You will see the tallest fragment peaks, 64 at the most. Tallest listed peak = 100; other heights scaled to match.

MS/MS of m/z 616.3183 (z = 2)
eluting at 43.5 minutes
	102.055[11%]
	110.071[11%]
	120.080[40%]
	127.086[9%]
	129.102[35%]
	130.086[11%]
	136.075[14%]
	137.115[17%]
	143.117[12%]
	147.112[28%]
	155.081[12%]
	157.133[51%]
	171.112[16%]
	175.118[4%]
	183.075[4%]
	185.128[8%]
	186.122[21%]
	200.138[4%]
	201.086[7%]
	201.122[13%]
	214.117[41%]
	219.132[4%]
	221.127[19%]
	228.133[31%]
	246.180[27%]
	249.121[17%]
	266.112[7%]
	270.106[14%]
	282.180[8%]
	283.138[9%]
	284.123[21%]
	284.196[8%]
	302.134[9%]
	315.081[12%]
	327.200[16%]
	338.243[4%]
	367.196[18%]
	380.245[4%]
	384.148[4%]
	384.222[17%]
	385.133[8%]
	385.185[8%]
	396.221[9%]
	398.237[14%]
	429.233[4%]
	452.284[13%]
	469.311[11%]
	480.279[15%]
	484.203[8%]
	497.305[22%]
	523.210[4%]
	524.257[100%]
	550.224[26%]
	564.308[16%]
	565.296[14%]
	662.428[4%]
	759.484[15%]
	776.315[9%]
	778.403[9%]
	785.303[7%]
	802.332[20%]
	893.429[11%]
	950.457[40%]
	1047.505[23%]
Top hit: ALPGDNVGFN[+0.9840]VK
ID confidence: moderate, 70%
Other contenders: ALPGDN[+0.9840]VGFNVK (very weak, 30%)
Neutral mass: 1230.622 Da
Explained peaks (best match):
| m/z | ion |
|---|---|
| 147.112 | y1 |
| 246.180 | y2 |
| 565.296 | y5 |
| 778.403 | y7 |
| 893.429 | y8 |
| 950.457 | y9 |
| 1047.505 | y10 |
| 524.257 | y10++ |
| 185.128 | b2 |
| 282.180 | b3 |
| 129.102 | y1-H2O |
| 130.086 | y1-NH3 |
| 157.133 | a2 |
| 270.106 | internal PGD |
| 384.148 | internal PGDN |
| 120.080 | imm. F |
Probable co-eluting peptide: RYDDPEVQKDIKNVPFKIVR/4 at m/z 615.59, with y1 175.118, b4 550.224, y5 662.428, y6 759.484, b6 776.315

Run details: The sample is from Homo sapiens. The technique used to fragment the peptides was HCD.